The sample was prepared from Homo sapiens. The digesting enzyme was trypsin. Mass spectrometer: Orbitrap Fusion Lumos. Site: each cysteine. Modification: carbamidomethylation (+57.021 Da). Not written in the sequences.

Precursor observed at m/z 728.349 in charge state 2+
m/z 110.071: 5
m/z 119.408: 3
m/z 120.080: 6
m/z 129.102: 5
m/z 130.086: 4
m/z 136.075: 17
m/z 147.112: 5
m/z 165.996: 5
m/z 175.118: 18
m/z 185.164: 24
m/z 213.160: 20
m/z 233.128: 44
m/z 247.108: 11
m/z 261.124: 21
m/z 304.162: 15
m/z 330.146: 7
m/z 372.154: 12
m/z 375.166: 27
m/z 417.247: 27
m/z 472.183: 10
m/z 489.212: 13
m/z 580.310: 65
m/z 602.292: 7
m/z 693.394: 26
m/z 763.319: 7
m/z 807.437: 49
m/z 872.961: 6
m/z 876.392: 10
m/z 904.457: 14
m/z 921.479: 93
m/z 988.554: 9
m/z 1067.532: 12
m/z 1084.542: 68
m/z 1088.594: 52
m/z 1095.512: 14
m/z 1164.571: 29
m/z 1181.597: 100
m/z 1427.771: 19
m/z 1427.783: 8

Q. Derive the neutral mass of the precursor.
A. The neutral mass is 1454.683 Da, from (m/z − 1.00728) × 2.

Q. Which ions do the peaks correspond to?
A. 175.118 y1; 304.162 y2; 417.247 y3; 580.310 y4; 693.394 y5; 807.437 y6; 921.479 y7; 1084.542 y8; 1181.597 y9; 372.154 b3; 876.392 b7; 904.457 y7-17; 1164.571 y9-17; 247.108 a2; 233.128 internal-YP-28; 261.124 internal-YP; 375.166 internal-PYN; 489.212 internal-PYNN; 602.292 internal-PYNNL; 136.075 Y immonium

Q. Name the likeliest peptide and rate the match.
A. (-17.03)-QYPYNNLYLER
Conf.: 0.99

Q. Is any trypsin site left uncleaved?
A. No missed cleavages.

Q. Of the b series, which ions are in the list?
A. b3 and b7.

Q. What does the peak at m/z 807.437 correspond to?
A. m/z: 807.437 | Ion: y6 | Description: the last 6 residues (NLYLER), charge 1+

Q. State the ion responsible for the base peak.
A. It is y9 at m/z 1181.597: the last 9 residues (PYNNLYLER), charge 1+.